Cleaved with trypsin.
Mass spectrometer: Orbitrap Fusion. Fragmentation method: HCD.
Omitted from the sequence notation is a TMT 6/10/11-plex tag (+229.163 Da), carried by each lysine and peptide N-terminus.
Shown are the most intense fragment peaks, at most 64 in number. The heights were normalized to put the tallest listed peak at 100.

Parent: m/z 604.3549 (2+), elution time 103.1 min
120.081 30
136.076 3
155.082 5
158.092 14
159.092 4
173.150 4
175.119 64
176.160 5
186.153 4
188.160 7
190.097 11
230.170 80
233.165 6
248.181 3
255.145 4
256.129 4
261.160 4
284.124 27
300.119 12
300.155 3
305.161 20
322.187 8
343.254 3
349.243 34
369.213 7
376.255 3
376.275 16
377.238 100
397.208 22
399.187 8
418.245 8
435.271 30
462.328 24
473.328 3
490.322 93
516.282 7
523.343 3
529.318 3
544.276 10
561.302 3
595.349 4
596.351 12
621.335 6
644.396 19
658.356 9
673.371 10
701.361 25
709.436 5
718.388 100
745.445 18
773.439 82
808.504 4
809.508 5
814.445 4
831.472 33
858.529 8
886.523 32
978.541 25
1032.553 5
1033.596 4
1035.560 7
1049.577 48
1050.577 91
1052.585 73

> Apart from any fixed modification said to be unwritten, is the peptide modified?
No.

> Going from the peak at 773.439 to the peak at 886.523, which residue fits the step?
Gap: 113.084 | Match: leucine or isoleucine (L/I) | Residue mass: 113.084

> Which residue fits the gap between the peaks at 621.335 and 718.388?
A residue mass of 97.053, that of proline (P), matches the observed gap of 97.053.

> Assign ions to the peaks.
175.12 = y1 +R | 322.19 = y2 +F | 435.27 = y3 +L | 621.34 = y5 +GE | 718.39 = y6 +P | 831.47 = y7 +I | 377.24 = b1 +F | 490.32 = b2 +I | 644.40 = b4 +PG | 773.44 = b5 +E | 886.52 = b6 +L | 1033.60 = b7 +F | 158.09 = y1-NH3 | 305.16 = y2-NH3 | 418.25 = y3-NH3 | 701.36 = y6-NH3 | 814.45 = y7-NH3 | 349.24 = a1 | 462.33 = a2 | 745.45 = a5 | 858.53 = a6 | 595.35 = precursor-H2O++ | 155.08 = int PG | 233.17 = int LF-CO | 261.16 = int LF | 284.12 = int PGE | 300.16 = int GEL | 397.21 = int IPGE | 544.28 = int PGELF | 120.08 = imm(F) | 230.17 = cleaved tag

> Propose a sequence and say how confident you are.
FIPGELFR (99%)

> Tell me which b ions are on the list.
b1, b2, b4, b5, b6 and b7.

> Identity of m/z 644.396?
m/z 644.396 is identified as b4, representing the first 4 residues (FIPG), charge 1+.

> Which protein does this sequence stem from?
Rho GTPase activating protein at 1A, isoform E (RhoGAP1A, X2JC00), residues 1187 to 1194.